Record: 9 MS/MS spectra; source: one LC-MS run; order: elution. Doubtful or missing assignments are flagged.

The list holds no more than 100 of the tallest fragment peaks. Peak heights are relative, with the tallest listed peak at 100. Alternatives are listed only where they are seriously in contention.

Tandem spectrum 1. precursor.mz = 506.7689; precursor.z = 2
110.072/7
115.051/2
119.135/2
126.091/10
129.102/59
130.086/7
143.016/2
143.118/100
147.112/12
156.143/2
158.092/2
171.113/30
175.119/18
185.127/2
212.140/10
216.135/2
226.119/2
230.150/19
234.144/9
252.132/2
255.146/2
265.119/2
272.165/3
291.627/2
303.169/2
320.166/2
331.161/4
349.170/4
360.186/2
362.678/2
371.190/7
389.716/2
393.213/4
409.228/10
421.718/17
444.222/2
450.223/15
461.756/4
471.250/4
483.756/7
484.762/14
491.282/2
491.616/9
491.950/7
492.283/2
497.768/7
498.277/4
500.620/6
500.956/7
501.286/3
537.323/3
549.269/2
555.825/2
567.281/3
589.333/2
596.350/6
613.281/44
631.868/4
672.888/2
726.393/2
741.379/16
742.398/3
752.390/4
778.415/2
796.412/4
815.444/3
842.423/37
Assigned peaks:
147.112: y1
234.144: y2
349.170: y3
450.223: y4
613.281: y5
741.379: y6
371.190: y6²⁺
842.423: y7
421.718: y7²⁺
471.250: y8²⁺
171.113: b2
272.165: b3
129.102: y1-H2O
130.086: y1-NH3
216.135: y2-H2O
331.161: y3-H2O
362.678: y6-NH3²⁺
143.118: a2
497.768: p-H2O²⁺
212.140: internal-TK-H2O
230.150: internal-TK
265.119: internal-YT
393.213: internal-TKY
492.283: internal-VTKY
Peptide: AVTKYTS[Formyl]SK [highly likely, 90%]
Mass error: -0.4 ppm

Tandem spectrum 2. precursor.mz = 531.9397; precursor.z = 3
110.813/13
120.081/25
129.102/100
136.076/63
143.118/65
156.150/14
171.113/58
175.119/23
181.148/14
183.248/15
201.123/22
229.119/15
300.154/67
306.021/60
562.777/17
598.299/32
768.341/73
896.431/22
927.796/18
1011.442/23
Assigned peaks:
175.119: y1
768.341: y6
896.431: y7
562.777: y9²⁺
598.299: y10²⁺
171.113: b2
300.154: b3
143.118: a2
201.123: internal-EV-CO
229.119: internal-EV
120.081: F immonium
Peptide: VAEVALDKGC[Propionamide]SQFR [more likely than not, 70%]

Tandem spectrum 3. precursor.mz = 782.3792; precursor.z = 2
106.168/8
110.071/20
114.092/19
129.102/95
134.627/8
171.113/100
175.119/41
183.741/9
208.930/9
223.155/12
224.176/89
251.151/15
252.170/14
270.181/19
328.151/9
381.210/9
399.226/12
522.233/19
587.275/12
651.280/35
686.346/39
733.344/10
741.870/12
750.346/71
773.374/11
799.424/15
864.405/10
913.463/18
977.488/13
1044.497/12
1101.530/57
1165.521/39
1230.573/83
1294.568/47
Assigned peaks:
175.119: y1
522.233: y4
651.280: y5
750.346: y6
977.488: y8
1165.521: y10
1294.568: y11
270.181: b2
399.226: b3
587.275: b5
686.346: y6-CH4SO
799.424: y7-CH4SO
1101.530: y10-CH4SO
1230.573: y11-CH4SO
252.170: b2-H2O
381.210: b3-H2O
114.092: a1
773.374: p-H2O²⁺
Peptide: [Acetyl]-VKEGMNIVEAM[Oxidation]ER [highly likely, 85%]
Mass error: +0.4 ppm

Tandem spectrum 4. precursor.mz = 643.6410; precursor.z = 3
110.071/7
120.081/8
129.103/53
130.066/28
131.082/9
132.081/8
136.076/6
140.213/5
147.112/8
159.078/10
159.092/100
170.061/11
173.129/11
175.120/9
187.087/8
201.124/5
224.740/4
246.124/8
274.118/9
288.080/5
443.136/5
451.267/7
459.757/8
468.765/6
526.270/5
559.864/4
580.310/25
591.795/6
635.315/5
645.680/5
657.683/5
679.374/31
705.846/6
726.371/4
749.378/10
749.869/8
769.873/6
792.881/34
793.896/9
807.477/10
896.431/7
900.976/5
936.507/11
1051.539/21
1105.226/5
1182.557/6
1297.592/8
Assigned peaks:
175.120: y1
451.267: y3
580.310: y4
679.374: y5
807.477: y6
936.507: y7
468.765: y7²⁺
1051.539: y8
526.270: y8²⁺
591.795: y9²⁺
1297.592: y10
705.846: y11²⁺
749.378: y12²⁺
792.881: y13²⁺
159.078: b2
459.757: y7-H2O²⁺
131.082: a2
173.129: internal-SL-CO
201.124: internal-SL
246.124: internal-SW-CO
274.118: internal-SW
136.076: Y immonium
159.092: W immonium
Peptide: ASWSSLS[Formyl]MDEKVELYR [about even, 50%] / ASWSS[Formyl]LSMDEKVELYR [less likely, 25%] / ASWS[Formyl]SLSMDEKVELYR [less likely, 10%]

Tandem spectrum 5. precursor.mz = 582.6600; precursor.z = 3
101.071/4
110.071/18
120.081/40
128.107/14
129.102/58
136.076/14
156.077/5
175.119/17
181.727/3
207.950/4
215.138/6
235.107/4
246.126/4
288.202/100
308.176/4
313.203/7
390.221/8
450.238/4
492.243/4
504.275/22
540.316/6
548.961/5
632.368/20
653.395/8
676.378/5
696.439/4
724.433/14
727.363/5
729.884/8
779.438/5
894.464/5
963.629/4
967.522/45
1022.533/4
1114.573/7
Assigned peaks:
175.119: y1
288.202: y2
504.275: y4
632.368: y5
779.438: y6
390.221: y6²⁺
894.464: y7
1022.533: y8
540.316: b4
653.395: b5
724.433: b6
967.522: b8
1114.573: b9
729.884: b12²⁺
308.176: y5-NH3²⁺
128.107: a1
696.439: a6
492.243: internal-DFKT
101.071: Q immonium
120.081: F immonium
Peptide: [Acetyl]-LVREIAQDFKTDLR [highly likely, 85%]
Mass error: +6.3 ppm

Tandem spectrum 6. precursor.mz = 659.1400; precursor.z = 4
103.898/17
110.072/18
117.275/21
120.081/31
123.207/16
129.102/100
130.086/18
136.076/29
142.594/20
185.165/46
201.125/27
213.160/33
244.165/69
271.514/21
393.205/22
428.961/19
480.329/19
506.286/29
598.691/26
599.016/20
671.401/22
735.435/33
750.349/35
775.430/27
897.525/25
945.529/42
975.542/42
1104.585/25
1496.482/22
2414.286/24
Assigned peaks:
897.525: y16²⁺
975.542: y18²⁺
1104.585: y22²⁺
213.160: b2
129.102: y1-H2O
130.086: y1-NH3
185.165: a2
120.081: F immonium
Peptide: LVVLGSGGVGKSALTVQFVQGIFVEK via the M+1 peak [about even, 45%] / VTIAQGGVLPNIQAVLLPKKTESQK via the M+1 peak [less likely, 20%]

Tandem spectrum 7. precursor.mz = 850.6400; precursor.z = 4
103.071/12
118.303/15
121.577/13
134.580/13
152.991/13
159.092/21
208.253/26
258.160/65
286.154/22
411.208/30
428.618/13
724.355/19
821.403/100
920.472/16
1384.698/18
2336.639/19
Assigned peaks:
724.355: y5
821.403: y6
411.208: y6²⁺
920.472: y7
286.154: b2
258.160: a2
159.092: W immonium
Peptide: WVVYTTEM[Oxidation]N[Deamidated]GKNTFWDVDGSMVPPEWHR via the M+1 peak [less likely, 30%] / WVVYTTEM[Oxidation]NGKNTFWDVDGSMVPPEWHR via the M+2 peak [less likely, 15%] / WVVYTTEMNGKNTFWDVDGSM[Oxidation]VPPEWHR via the M+2 peak [less likely, 5%] / WVVYTTEM[Oxidation]NGKN[Deamidated]TFWDVDGSMVPPEWHR via the M+1 peak [less likely, 5%]

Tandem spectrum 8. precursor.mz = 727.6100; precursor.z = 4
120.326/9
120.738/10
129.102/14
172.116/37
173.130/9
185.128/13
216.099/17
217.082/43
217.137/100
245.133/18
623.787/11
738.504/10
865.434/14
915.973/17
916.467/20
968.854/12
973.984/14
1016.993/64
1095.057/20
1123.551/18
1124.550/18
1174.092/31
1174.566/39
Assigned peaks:
865.434: y14²⁺
915.973: y15²⁺
1016.993: y17²⁺
1095.057: y19²⁺
1123.551: y20²⁺
1174.092: y21²⁺
245.133: b2
217.137: a2
216.099: internal-TGG
217.082: internal-SE
916.467: y15²⁺ 13C
Peptide: MISEVTGGVSDTISYRDFVNMMLGKR via the M+1 peak [highly likely, 90%]

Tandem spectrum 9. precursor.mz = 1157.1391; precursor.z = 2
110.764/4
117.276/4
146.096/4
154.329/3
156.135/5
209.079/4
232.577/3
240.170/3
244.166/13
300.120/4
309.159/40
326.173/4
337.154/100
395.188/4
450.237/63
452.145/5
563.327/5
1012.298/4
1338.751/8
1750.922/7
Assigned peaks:
244.166: y2
1338.751: y12
337.154: b2
450.237: b3
563.327: b4
309.159: a2
300.120: internal-PDS
326.173: internal-LPD
Peptide: [Delta:H(2)C(2)]-YFILPDSLPLDTLLVDVEPK [about even, 40%]

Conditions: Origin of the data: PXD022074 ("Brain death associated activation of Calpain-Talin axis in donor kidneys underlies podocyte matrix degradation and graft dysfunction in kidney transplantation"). The sample originates from Homo sapiens. Sample conditions: run type: fraction series; material: kidney cortex biopsy, pooled; fraction: gel slice 22. For digestion, trypsin was used. The instrument used was Q Exactive HF.